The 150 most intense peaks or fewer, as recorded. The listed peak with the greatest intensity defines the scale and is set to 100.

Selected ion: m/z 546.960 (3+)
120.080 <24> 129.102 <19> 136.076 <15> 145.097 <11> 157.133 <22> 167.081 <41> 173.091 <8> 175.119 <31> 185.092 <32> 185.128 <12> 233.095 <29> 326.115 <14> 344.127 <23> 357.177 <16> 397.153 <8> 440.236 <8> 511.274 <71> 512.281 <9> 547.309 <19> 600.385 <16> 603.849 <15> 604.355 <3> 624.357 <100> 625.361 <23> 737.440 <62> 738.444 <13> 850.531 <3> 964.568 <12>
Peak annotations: y1 +R 175.119 | y3 +QH 440.236 | y4 +A 511.274 | y5 +I 624.357 | y6 +L 737.440 | y7 +L 850.531 | y8 +N 964.568 | y10 2+ +LE 603.849 | b3-H2O 344.127 | a2 233.095 | int(TA-CO) 145.097 | int(AL-CO) 157.133 | int(TA) 173.091 | int(AL) 185.128 | int(LEN) 357.177 | y4 13C 512.281 | y10 2+ 13C 604.355 | y5 13C 625.361 | y6 13C 738.444
Proposed peptide: EMTALENLLIAQHR
Reliability: very strong, 99%
Mods: none | Explained intensity: 71% | Cleavages seen: 8 of 13 | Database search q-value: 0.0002 | Protein match: Branched chain amino acid transporter-ATP binding subunit (livG, Q88NR7) | Location: 94-107 | Species: Pseudomonas putida | Order taken from the database: E1-A4, L5-E6, Q12-H13

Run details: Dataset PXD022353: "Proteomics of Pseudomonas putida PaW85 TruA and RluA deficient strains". Biological source: Pseudomonas putida KT2440. The sample: strain: PaW85 (KT2440 isogenic); material: whole cells; genotype: rluA deletion; medium: M9 glucose + casamino acids; time: mid-log phase. The digest was prepared with trypsin. Instrument of acquisition: LTQ Orbitrap XL.